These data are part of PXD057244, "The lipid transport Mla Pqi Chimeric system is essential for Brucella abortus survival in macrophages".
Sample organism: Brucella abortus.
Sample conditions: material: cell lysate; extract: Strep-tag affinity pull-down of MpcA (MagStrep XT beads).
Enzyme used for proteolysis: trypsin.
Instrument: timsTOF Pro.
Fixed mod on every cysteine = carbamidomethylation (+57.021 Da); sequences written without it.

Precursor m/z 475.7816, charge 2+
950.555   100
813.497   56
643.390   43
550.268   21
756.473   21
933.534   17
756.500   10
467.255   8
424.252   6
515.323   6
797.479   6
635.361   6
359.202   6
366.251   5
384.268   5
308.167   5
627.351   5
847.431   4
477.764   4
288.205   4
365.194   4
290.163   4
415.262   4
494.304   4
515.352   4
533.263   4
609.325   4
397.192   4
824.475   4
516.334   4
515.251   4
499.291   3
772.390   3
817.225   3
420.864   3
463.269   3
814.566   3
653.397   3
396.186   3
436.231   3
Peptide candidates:
* HGIQNLLR (0.99)
Elemental formula: C41H71N15O11 | Explained intensity: 65% | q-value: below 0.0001
Interpreted peaks:
- 288.205: y2
- 515.323: y4
- 643.390: y5
- 756.473: y6
- 813.497: y7
- 308.167: b3
- 436.231: b4
- 550.268: b5
- 384.268: y3-NH3
- 290.163: b3-H2O
- 950.555: precursor